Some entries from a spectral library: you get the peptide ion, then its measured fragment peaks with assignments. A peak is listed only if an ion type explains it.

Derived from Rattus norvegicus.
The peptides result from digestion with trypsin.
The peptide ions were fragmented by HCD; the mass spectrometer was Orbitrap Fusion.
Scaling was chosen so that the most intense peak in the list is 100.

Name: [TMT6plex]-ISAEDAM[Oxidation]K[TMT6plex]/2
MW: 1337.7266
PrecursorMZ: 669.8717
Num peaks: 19
230.170 100 cleaved tag
315.259 27 a(1)+
343.254 26 b(1)+
376.276 21 y(1)+
430.286 17 b(2)+
459.313 12 y(2)-CH4SO+
501.324 11 b(3)+
530.350 30 y(3)-CH4SO+
602.371 7 a(4)+
630.366 11 b(4)+
637.872 99 precursor-CH4SO++
645.377 10 y(4)-CH4SO+
717.399 12 a(5)+
745.393 40 b(5)+
774.420 6 y(5)-CH4SO+
816.431 12 b(6)+
845.457 9 y(6)-CH4SO+
899.467 7 b(7)-CH4SO+
932.489 24 y(7)-CH4SO+
Assignment confidence: firm

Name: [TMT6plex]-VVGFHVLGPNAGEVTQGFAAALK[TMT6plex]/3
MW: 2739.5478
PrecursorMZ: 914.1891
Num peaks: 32
120.081 16 F immonium
212.103 14 internal PN
230.170 71 cleaved tag
269.124 8 internal GPN
283.140 13 internal PNA
301.243 12 a(1)+
329.238 22 b(1)+
376.276 65 y(1)+
385.232 89 b(5)++
428.307 14 b(2)+
434.766 25 b(6)++
485.329 37 b(3)+
489.360 24 y(2)+
491.308 11 b(7)++
519.818 13 b(8)++
560.397 29 y(3)+
604.401 22 a(4)+
625.366 16 b(10)++
631.434 35 y(4)+
632.397 100 b(4)+
660.885 9 b(11)++
689.394 9 b(12)++
702.472 21 y(5)+
741.461 29 a(5)+
753.917 11 b(13)++
769.456 86 b(5)+
840.528 16 a(6)+
849.538 9 y(6)+
868.524 40 b(6)+
906.561 21 y(7)+
981.606 21 b(7)+
1038.630 12 b(8)+
Assignment confidence: firm